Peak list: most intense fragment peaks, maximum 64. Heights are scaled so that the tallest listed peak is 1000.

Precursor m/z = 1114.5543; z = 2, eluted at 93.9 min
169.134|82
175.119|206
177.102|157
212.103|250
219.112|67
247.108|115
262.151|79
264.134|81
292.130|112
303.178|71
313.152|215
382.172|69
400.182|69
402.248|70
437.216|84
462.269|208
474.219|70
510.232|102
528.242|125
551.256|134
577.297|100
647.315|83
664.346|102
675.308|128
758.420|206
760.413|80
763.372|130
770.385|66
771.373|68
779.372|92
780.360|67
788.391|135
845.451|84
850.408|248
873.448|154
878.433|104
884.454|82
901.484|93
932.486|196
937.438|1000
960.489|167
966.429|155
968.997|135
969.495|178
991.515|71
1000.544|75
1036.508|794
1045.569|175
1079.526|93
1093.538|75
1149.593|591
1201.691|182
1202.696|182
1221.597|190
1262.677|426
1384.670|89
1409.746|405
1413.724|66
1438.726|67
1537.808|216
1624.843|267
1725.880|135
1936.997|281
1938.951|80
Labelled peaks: 937.44 -> y8; 1036.51 -> y9; 1149.59 -> y10; 1262.68 -> y11; 1409.75 -> y12; 1937.00 -> y17; 1624.84 -> y14; 212.10 -> internal PN; 850.41 -> y7; 1537.81 -> y13; 313.15 -> internal PNT; 462.27 -> y4; 175.12 -> y1; 969.50 -> y17^2 M+1; 960.49 -> y17-NH3^2; 177.10 -> a1; 966.43 -> b8; 969.00 -> y17^2; 1725.88 -> y15; 763.37 -> y6; 675.31 -> internal PNTSQF; 528.24 -> internal PNTSQ; 292.13 -> b2; 577.30 -> y5; 1079.53 -> b9; 264.13 -> a2; 400.18 -> internal SPNT
Hits:
- [Carbamidomethyl]-FSPNTSQFLLVSSWDTSVR - 0.70
Observed mass: 2227.094 Da

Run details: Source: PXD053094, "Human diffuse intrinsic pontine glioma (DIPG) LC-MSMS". Sample organism: Homo sapiens. The sample: material: anti-Flag immunoprecipitate from whole-cell lysate; extract: Flag affinity pull-down, SDS-PAGE gel bands. The digesting enzyme was trypsin. For these measurements the instrument was Q Exactive HF and fragmentation was done by HCD.